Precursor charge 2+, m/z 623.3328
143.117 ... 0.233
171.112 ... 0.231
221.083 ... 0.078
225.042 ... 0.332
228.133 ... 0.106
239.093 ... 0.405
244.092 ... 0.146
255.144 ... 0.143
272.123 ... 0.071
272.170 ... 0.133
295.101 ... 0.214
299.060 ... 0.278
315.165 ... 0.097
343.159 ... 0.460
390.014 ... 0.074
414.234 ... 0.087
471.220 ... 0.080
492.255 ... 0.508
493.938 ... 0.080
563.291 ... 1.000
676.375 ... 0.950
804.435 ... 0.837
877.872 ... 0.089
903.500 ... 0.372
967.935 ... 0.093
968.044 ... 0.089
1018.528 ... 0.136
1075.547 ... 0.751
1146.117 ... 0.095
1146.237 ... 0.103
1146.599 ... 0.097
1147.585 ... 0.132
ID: VAGDVQLAGYPR - 0.99
Mods: none | Chemical formula: C55H88N16O17 | Monoisotopic mass: 1244.6513 Da | Error: -0.2 ppm | Intensity explained: 73% | Protein: Acyltransferase domain protein (SS50377_18755, S5UK97) | Location: 171-182 | Precursor neutral mass: 1244.651 Da | Order taken from the database: V1-A2, G9-Y10, P11-R12
Identified fragments: 143.117 is a2+; 171.112 is b2+; 228.133 is b3+; 244.092 is internal AGD; 255.144 is y2-NH3+; 272.123 is internal GDV; 272.170 is y2+; 315.165 is a4+; 343.159 is b4+; 492.255 is y4+; 563.291 is y5+; 676.375 is y6+; 804.435 is y7+; 903.500 is y8+; 1018.528 is y9+; 1075.547 is y10+

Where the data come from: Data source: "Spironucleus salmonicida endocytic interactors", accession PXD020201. Organism: Spironucleus salmonicida. Conditions of this sample: extract: native anti-HA co-immunoprecipitation eluate. Enzyme used for proteolysis: trypsin. The measurements were made on Orbitrap Fusion Lumos.